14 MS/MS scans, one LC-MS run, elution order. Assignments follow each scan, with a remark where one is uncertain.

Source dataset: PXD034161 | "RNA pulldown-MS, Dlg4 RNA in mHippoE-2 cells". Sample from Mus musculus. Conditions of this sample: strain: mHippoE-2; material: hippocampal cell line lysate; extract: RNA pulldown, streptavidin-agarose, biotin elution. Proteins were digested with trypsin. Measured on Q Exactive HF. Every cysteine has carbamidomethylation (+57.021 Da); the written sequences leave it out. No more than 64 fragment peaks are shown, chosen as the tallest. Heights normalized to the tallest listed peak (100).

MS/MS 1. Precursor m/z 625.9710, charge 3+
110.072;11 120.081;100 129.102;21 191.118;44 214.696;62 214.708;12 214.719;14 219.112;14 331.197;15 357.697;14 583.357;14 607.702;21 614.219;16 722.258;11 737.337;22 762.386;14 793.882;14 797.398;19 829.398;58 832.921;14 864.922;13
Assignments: {"y14++": 793.882, "y15++": 829.398, "y16++": 864.922, "b2+": 219.112, "b13++": 737.337, "y1-H2O+": 129.102, "y15-CH4SO++": 797.398, "y16-CH4SO++": 832.921, "a2+": 191.118, "immonium H": 110.072, "immonium F": 120.081}
Ranking:
1. FAALM[Oxidation]QHQATDKDQAGK: 90%
Modifications: oxidation on M5
Elemental formula: C79H126N24O27S
Calculated monoisotopic mass: 1874.8945 Da
Intensity explained: 63%
Cleavages seen: 4 of 16
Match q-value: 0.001
Precursor neutral mass: 1874.891 Da

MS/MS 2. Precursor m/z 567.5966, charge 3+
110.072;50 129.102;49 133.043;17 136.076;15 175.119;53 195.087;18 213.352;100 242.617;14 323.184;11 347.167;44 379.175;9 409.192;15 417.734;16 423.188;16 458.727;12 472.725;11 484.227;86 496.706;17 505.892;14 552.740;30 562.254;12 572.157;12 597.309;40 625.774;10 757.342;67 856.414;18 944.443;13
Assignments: {"y1+": 175.119, "y3+": 347.167, "y4+": 484.227, "y4++": 242.617, "y5+": 597.309, "y6+": 757.342, "y6++": 379.175, "y7+": 856.414, "y10++": 625.774, "y12+++": 505.892, "b3+": 323.184, "b7++": 423.188, "b8+": 944.443, "b8++": 472.725, "b9++": 552.740, "int(GH)": 195.087, "immonium H": 110.072, "immonium C(cam)": 133.043}
Ranking:
1. KGHQFSCVCLHGDR: 99%
Modifications: only the fixed ones
Elemental formula: C70H109N25O21S2
Calculated monoisotopic mass: 1699.7671 Da
Intensity explained: 68%
Cleavages seen: 9 of 13
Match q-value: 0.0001
Precursor neutral mass: 1699.768 Da

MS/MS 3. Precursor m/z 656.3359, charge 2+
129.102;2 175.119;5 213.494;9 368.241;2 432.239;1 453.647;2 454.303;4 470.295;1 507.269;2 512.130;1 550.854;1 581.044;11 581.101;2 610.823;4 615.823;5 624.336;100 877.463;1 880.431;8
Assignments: {"y1+": 175.119, "y4+": 507.269, "y7+": 880.431, "b3+": 432.239, "b3-CH4SO+": 368.241, "p-CH4SO++": 624.336}
Ranking:
1. KM[Oxidation]RPFEGFQR: 90%
Modifications: oxidation on M2
Elemental formula: C58H90N18O15S
Calculated monoisotopic mass: 1310.6554 Da
Intensity explained: 74%
Cleavages seen: 3 of 9
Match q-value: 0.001
Precursor neutral mass: 1310.657 Da

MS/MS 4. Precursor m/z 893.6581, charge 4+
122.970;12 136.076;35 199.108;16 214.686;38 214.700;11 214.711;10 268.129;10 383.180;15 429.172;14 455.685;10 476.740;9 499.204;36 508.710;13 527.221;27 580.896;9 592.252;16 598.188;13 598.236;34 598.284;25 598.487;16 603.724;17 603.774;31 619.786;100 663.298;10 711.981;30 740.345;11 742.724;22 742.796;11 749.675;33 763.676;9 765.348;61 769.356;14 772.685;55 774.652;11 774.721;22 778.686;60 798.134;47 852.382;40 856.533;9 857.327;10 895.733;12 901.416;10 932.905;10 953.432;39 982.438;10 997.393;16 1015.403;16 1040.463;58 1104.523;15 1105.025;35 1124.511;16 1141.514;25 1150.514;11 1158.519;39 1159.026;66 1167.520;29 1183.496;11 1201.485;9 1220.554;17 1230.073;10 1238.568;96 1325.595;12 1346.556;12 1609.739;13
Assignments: {"y6+": 765.348, "y6++": 383.180, "y7+": 852.382, "y8+": 953.432, "y9+": 1040.463, "y10+": 1141.514, "y11+": 1238.568, "y11++": 619.786, "y12+": 1325.595, "y12++": 663.298, "y15+": 1609.739, "y20++": 1104.523, "b6+": 527.221, "b9+": 857.327, "b9++": 429.172, "b11+": 1015.403, "b21+++": 711.981, "b22+++": 749.675, "b23++": 1167.520, "b23+++": 778.686, "y11-H2O+": 1220.554, "b10-H2O++": 455.685, "b11-H2O+": 997.393, "b11-H2O++": 499.204, "b13-H2O+": 1183.496, "b13-H2O++": 592.252, "b14-H2O+": 1346.556, "b23-H2O++": 1158.519, "b23-NH3++": 1159.026, "int(PT)": 199.108, "immonium Y": 136.076, "y20++ isotope": 1105.025}
Ranking:
1. SGSSHASQDASVSYPQHHVGNLSPTSTSPNSYER: 90%
Modifications: none
Elemental formula: C148H223N47O57
Calculated monoisotopic mass: 3570.5996 Da
Intensity explained: 65%
Cleavages seen: 13 of 33
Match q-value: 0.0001
Precursor neutral mass: 3570.603 Da

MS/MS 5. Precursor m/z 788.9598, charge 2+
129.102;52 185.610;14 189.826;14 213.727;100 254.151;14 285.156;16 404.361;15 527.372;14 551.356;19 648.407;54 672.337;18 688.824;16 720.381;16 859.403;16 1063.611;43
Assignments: {"y5+": 551.356, "y6+": 648.407, "y11+": 1063.611, "y1-H2O+": 129.102, "int(NGI)": 285.156}
Ranking:
1. TKNGIAGSSLPPPPIK: 60%
Precursor neutral mass: 1575.905 Da

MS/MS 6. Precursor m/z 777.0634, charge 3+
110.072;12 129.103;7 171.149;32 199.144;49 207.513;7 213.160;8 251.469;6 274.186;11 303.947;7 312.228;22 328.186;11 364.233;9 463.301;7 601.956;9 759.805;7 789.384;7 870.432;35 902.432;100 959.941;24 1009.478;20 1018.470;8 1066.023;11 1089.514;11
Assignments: {"y13++": 789.384, "y15++": 902.432, "y16++": 959.941, "y17++": 1009.478, "y18++": 1066.023, "b2+": 199.144, "b3+": 312.228, "y1-H2O+": 129.103, "y15-CH4SO++": 870.432, "a2+": 171.149, "int(VI)": 213.160, "int(IVD)": 328.186}
Ranking:
1. VVIVDPETGKEM[Oxidation]SVYEAYRK: 90%
Modifications: oxidation on M12
Elemental formula: C103H165N25O34S
Calculated monoisotopic mass: 2328.1671 Da
Intensity explained: 77%
Cleavages seen: 5 of 19
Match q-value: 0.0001
Precursor neutral mass: 2328.168 Da

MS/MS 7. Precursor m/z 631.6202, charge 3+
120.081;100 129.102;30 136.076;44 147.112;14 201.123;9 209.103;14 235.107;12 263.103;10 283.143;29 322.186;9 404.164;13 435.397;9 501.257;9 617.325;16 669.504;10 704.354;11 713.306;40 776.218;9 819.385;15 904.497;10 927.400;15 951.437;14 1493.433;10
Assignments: {"y1+": 147.112, "y6+": 617.325, "y7+": 704.354, "y8+": 819.385, "b6+": 713.306, "b8+": 927.400, "y1-H2O+": 129.102, "int(DF-CO)": 235.107, "int(DF)": 263.103, "immonium F": 120.081, "immonium Y": 136.076}
Ranking:
1. CKGYGFVDFDSPSSAQK: 90%
Modifications: only the fixed ones
Elemental formula: C83H121N21O28S
Calculated monoisotopic mass: 1891.8411 Da
Intensity explained: 68%
Cleavages seen: 6 of 16
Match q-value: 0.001
Precursor neutral mass: 1891.839 Da

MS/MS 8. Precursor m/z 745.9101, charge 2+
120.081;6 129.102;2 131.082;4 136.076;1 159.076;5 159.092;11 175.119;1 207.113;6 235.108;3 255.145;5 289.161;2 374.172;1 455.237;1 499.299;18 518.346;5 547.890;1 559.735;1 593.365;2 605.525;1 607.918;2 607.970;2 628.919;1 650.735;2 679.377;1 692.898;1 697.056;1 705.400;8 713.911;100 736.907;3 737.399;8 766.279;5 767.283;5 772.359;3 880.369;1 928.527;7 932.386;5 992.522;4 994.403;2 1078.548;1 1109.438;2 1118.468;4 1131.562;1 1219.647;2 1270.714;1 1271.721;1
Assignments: {"y1+": 175.119, "y5+": 499.299, "b8+": 992.522, "b11+": 1219.647, "y2-NH3+": 255.145, "y12-CH4SO+": 1270.714, "b8-CH4SO+": 928.527, "p-CH4SO++": 713.911, "p-H2O++": 736.907, "p-NH3++": 737.399, "immonium Y": 136.076, "y12-CH4SO+ isotope": 1271.721}
Ranking:
1. RLLYM[Oxidation]AIDGVAPR: 90%
Modifications: oxidation on M5
Elemental formula: C66H111N19O18S
Calculated monoisotopic mass: 1489.8075 Da
Intensity explained: 60%
Cleavages seen: 3 of 12
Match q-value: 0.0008
Precursor neutral mass: 1489.806 Da

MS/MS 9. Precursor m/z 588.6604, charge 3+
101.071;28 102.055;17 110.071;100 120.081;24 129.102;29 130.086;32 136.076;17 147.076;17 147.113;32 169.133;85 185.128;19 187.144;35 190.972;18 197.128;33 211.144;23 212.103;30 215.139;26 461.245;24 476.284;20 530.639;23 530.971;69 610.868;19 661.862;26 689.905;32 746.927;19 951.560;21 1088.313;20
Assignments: {"y1+": 147.113, "y9+": 951.560, "y9++": 476.284, "y12++": 610.868, "y14++": 689.905, "y15++": 746.927, "y16+++": 530.639, "y1-H2O+": 129.102, "y1-NH3+": 130.086, "a2+": 147.076, "immonium H": 110.071}
Ranking:
1. SSPNSAIGVHSSLAPLVK: 90%
Modifications: none
Elemental formula: C77H130N22O25
Calculated monoisotopic mass: 1762.9577 Da
Intensity explained: 41%
Cleavages seen: 6 of 17
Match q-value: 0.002
Precursor neutral mass: 1762.959 Da

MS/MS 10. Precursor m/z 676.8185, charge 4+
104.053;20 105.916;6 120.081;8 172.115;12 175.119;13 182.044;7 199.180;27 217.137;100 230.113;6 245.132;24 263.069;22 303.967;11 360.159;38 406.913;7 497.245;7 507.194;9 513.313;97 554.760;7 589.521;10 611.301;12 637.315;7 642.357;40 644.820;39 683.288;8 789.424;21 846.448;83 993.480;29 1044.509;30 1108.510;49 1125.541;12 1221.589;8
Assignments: {"y1+": 175.119, "y4+": 513.313, "y5+": 642.357, "y6+": 789.424, "y7+": 846.448, "y8+": 993.480, "y8++": 497.245, "y9+": 1108.510, "y9++": 554.760, "y10+": 1221.589, "y10++": 611.301, "y9-CH4SO+": 1044.509, "int(DM[Oxidation])": 263.069, "immonium M": 104.053, "immonium F": 120.081}
Ranking:
1. CTYLVLDEADRM[Oxidation]LDM[Oxidation]GFEPQIR: 90%
Modifications: oxidation on M12 and oxidation on M15
Elemental formula: C115H182N30O39S3
Calculated monoisotopic mass: 2703.2343 Da
Intensity explained: 58%
Cleavages seen: 8 of 21
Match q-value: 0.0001
Precursor neutral mass: 2703.245 Da

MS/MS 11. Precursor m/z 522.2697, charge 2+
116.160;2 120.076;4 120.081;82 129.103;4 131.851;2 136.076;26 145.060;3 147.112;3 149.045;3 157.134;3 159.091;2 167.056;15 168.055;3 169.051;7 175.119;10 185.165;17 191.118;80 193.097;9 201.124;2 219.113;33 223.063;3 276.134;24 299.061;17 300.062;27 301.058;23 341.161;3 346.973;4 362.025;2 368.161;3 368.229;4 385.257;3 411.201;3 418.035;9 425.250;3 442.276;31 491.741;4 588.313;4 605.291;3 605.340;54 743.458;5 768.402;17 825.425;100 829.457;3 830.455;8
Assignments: {"y1+": 175.119, "y3+": 385.257, "y4+": 442.276, "y5+": 605.340, "y6+": 768.402, "y7+": 825.425, "b2+": 219.113, "b3+": 276.134, "y3-NH3+": 368.229, "y4-NH3+": 425.250, "y5-NH3+": 588.313, "a2+": 191.118, "int(FGY)": 368.161, "immonium F": 120.081, "immonium Y": 136.076}
Ranking:
1. AFGYYGPLR: 99%
Modifications: none
Elemental formula: C51H70N12O12
Calculated monoisotopic mass: 1042.5236 Da
Intensity explained: 71%
Cleavages seen: 6 of 8
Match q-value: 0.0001
Precursor neutral mass: 1042.525 Da

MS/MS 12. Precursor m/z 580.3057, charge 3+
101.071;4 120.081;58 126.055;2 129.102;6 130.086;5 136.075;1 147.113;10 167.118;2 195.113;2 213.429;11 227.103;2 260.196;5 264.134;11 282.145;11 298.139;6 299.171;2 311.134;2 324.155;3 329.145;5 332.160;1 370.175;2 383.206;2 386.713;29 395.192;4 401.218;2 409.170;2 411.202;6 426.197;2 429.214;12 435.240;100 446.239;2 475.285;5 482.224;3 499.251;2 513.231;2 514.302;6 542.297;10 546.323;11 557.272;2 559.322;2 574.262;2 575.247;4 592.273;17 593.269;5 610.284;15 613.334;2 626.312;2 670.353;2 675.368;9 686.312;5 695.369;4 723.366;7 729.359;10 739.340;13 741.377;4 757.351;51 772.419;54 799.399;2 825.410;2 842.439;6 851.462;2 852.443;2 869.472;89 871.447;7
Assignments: {"y1+": 147.113, "y2+": 260.196, "y4+": 475.285, "y5+": 546.323, "y6+": 675.368, "y7+": 772.419, "y7++": 386.713, "y8+": 869.472, "y8++": 435.240, "b3+": 329.145, "b4+": 426.197, "b6+": 610.284, "b7+": 757.351, "y1-H2O+": 129.102, "y1-NH3+": 130.086, "y8-H2O+": 851.462, "y8-NH3+": 852.443, "b3-H2O+": 311.134, "b4-NH3+": 409.170, "b6-H2O+": 592.273, "b7-H2O+": 739.340, "a1+": 101.071, "a7+": 729.359, "int(PP-CO)": 167.118, "int(PP)": 195.113, "int(PE)": 227.103, "int(PPS-H2O)": 264.134, "int(PPS)": 282.145, "int(EAP)": 298.139, "int(PPE)": 324.155, "int(PSF)": 332.160, "int(EAPP)": 395.192, "int(PPSF)": 429.214, "int(PPEAS)": 482.224, "int(PEASQ)": 513.231, "int(PPSFL)": 542.297, "int(PEASQL)": 626.312, "immonium F": 120.081}
Ranking:
1. QEAPPSFLPPEASQLK: 99%
Modifications: none
Elemental formula: C79H123N19O25
Calculated monoisotopic mass: 1737.8938 Da
Intensity explained: 86%
Cleavages seen: 11 of 15
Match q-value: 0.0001
Precursor neutral mass: 1737.895 Da

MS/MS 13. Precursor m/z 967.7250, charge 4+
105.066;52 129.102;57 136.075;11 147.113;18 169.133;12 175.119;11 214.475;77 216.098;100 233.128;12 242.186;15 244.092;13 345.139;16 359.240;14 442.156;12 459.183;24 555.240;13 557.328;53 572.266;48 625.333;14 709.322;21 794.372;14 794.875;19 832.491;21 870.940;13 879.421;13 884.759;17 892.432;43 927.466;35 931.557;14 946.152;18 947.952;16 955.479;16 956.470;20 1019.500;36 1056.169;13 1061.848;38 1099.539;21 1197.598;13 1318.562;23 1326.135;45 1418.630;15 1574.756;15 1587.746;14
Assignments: {"y1+": 175.119, "y3+": 359.240, "y5+": 625.333, "y8+": 927.466, "y11+": 1318.562, "y12++": 709.322, "y14+": 1587.746, "y14++": 794.372, "y16++": 892.432, "y17++": 956.470, "y24++": 1326.135, "y29+++": 1061.848, "y30+++": 1099.539, "b2+": 216.098, "b3+": 345.139, "b4+": 459.183, "b5+": 572.266, "y17-NH3++": 947.952, "b4-NH3+": 442.156, "b5-NH3+": 555.240, "int(EN)": 244.092, "y14++ isotope": 794.875}
Ranking:
1. SQENILQGFSLPNKEGVDQPVAVVM[Oxidation]EDSSQHEALR: 90%
Modifications: oxidation on M25
Elemental formula: C164H263N47O59S
Calculated monoisotopic mass: 3866.8745 Da
Intensity explained: 53%
Cleavages seen: 15 of 34
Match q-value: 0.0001
Precursor neutral mass: 3866.871 Da

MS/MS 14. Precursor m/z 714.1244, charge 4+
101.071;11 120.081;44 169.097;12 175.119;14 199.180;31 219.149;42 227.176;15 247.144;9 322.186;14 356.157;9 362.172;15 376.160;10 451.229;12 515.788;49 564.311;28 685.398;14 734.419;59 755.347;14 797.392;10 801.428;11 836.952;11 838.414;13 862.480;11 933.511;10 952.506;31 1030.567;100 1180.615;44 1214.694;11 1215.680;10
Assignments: {"y1+": 175.119, "y2+": 322.186, "y3+": 451.229, "y4+": 564.311, "y6+": 734.419, "y7+": 862.480, "y8+": 933.511, "y9+": 1030.567, "y9++": 515.788, "y11+": 1214.694, "b5+": 376.160, "int(PA)": 169.097, "int(LI-CO)": 199.180, "int(LI)": 227.176, "immonium Q": 101.071, "immonium F": 120.081}
Ranking:
1. GGGGFGGGPGPGGLQSGQTIALPAQGLIEFR: 90%
Modifications: none
Elemental formula: C126H197N37O39
Calculated monoisotopic mass: 2852.4569 Da
Intensity explained: 65%
Cleavages seen: 10 of 30
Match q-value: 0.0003
Precursor neutral mass: 2852.468 Da